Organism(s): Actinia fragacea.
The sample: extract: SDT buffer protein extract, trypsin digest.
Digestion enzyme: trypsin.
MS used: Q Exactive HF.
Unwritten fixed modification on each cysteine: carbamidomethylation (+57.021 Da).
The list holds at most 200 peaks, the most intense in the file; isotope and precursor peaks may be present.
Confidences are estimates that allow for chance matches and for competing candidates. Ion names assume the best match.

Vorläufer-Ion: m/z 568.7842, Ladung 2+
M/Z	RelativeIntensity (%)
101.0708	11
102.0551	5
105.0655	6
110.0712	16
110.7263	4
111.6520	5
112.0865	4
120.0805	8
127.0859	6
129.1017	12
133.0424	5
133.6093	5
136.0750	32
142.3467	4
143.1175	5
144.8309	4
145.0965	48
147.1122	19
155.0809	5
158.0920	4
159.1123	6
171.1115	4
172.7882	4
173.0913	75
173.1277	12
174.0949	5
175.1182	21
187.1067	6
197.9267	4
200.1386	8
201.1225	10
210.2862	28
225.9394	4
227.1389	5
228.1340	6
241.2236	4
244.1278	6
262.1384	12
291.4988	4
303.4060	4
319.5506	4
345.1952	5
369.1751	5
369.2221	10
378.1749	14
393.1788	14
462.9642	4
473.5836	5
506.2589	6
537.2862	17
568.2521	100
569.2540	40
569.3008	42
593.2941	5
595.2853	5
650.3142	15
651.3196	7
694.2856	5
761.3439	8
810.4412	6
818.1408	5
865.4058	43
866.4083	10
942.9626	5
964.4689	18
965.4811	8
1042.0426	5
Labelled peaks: y1 +K 147.1122, y2 +D 262.1384, y3 +M 393.1788, y4 +L 506.2589, y5 +S 593.2941, y6 +G 650.3142, y8 +SQ 865.4058, y9 +V 964.4689, b2 +TA 173.0913, y1-H2O 129.1017, y2-H2O 244.1278, y7-NH3 761.3439, b2-H2O 155.0809, a2 145.0965, int(AV-CO) 143.1175, int(VS-CO) 159.1123, int(AV) 171.1115, int(SL-CO) 173.1277, int(VS) 187.1067, int(SL) 201.1225, immonium Q 101.0708, b2+i 174.0949, y6+i 651.3196, y8+i 866.4083
Top hit: TAVSQGSLMDK (0.99)
Formula: C46H81N13O18S
Intensity explained: 43%
Bonds covered: 8 of 10
Protein: Coiled-coil domain-containing protein CG32809-like isoform X1 (LOC116302944, A0A6P8IPC6)
Location: 357-367
Observed mass: 1135.554 Da